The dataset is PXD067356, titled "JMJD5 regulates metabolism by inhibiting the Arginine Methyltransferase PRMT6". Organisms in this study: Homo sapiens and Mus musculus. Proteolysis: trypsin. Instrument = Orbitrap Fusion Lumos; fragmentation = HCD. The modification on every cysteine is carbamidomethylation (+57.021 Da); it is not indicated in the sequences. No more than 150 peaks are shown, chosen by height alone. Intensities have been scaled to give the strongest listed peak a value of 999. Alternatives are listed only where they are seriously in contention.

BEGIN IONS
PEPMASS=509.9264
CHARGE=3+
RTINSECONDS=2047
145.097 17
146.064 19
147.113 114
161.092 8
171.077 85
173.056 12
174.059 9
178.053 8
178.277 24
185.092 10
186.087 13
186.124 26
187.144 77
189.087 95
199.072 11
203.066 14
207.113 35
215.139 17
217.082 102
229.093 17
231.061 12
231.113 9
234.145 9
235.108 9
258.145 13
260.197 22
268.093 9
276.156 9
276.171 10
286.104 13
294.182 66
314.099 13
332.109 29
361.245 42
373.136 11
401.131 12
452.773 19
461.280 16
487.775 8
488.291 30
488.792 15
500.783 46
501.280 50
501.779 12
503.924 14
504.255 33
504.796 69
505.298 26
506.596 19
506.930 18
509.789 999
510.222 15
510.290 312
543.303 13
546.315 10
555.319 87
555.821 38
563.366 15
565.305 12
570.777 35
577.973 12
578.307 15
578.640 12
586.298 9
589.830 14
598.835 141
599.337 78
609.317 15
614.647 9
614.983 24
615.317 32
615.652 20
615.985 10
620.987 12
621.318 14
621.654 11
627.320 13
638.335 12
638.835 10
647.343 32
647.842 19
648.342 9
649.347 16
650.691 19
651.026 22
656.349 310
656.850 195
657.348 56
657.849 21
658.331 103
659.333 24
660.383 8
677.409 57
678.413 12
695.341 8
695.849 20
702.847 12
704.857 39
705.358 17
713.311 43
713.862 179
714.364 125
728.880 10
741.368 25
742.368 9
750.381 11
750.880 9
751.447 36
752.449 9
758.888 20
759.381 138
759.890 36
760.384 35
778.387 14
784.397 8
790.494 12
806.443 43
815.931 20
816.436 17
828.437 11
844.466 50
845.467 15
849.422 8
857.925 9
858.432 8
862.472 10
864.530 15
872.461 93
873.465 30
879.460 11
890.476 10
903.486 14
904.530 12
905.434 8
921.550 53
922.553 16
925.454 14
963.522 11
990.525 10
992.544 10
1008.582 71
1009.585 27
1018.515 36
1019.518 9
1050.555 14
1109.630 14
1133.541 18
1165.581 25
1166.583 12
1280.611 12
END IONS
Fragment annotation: 147.113 y1 +K | 294.182 y2 +F | 751.447 y6 | 864.530 y7 +L | 921.550 y8 +G | 461.280 y8^2+ | 1008.582 y9 +S | 504.796 y9^2+ | 1109.630 y10 +T | 555.319 y10^2+ | 598.835 y11^2+ +S | 656.349 y12^2+ +D | 713.862 y13^2+ +D | 217.082 b2 +TD | 332.109 b3 +D | 276.171 y2-H2O | 904.530 y8-NH3 | 546.315 y10-H2O^2+ | 589.830 y11-H2O^2+ | 647.343 y12-H2O^2+ | 704.857 y13-H2O^2+ | 199.072 b2-H2O | 314.099 b3-H2O | 401.131 b4-H2O | 189.087 a2 | 503.924 precursor-H2O^3+ | 504.255 precursor-NH3^3+ | 187.144 internal-LT-CO | 203.066 internal-DS | 215.139 internal-LT | 231.061 internal-DD | 258.145 internal-SGL | 505.298 y9^2+ M+1 | 555.821 y10^2+ M+1 | 599.337 y11^2+ M+1 | 647.842 y12-H2O^2+ M+1 | 648.342 y12-H2O^2+ M+2 | 656.850 y12^2+ M+1 | 657.348 y12^2+ M+2 | 657.849 y12^2+ M+3 | 705.358 y13-H2O^2+ M+1 | 714.364 y13^2+ M+1 | 752.449 y6 M+1 | 922.553 y8 M+1 | 1009.585 y9 M+1
Likeliest peptide: TDDSTSGLTRSIFK
Conf.: high, 99%
Mods: none; Elemental formula: C64H106N18O25; Theoretical neutral mass: 1526.7577 Da; Cleavages seen: 10 of 13; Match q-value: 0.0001